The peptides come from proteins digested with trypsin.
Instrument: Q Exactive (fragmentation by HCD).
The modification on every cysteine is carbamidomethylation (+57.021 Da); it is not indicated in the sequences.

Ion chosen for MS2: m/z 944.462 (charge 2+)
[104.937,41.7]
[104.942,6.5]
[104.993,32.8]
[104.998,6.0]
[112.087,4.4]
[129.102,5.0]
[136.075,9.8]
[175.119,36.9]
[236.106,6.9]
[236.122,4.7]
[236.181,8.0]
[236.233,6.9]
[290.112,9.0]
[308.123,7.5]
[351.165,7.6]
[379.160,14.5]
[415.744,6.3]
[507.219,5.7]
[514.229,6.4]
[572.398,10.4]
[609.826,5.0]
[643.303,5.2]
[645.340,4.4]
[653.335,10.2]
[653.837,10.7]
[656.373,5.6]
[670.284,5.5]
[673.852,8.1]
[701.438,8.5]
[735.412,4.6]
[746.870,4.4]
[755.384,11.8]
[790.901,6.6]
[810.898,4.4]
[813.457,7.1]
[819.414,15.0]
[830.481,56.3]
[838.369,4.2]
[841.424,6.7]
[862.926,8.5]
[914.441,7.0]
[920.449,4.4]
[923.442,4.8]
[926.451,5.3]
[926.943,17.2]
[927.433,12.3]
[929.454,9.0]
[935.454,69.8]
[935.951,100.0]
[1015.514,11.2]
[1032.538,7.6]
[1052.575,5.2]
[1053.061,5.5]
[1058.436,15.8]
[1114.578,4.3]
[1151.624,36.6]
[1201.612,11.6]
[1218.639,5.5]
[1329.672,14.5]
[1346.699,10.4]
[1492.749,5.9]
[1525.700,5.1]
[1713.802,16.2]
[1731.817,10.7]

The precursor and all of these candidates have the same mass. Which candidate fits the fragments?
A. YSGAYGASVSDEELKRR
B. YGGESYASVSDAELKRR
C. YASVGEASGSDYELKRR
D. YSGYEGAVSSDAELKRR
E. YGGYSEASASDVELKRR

The answer is A. Matches among the b and y ions: 19 for A, 5 for B, 5 for C, 8 for D and 5 for E.

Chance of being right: 0.99
Ion assignments:
935.951 parent-NH3 2+
935.454 parent-H2O 2+
830.481 y6
175.119 y1
1713.802 b16
1058.436 b11
819.414 y15 2+
1329.672 y12-NH3
379.160 b4
755.384 y13 2+
1201.612 y10-NH3
1015.514 y8-NH3
572.398 y4
1346.699 y12
136.075 imm(Y)
290.112 b3-H2O
701.438 y5
862.926 y16 2+
673.852 y12 2+
351.165 a4
1032.538 y8
308.123 b3
813.457 y6-NH3
790.901 y14 2+
670.284 b7
1218.639 y10
609.826 y10 2+
810.898 y15-NH3 2+
645.340 y11 2+
746.870 y13-NH3 2+
112.087 imm(R-NH3)
1114.578 y9-NH3
838.369 b9-H2O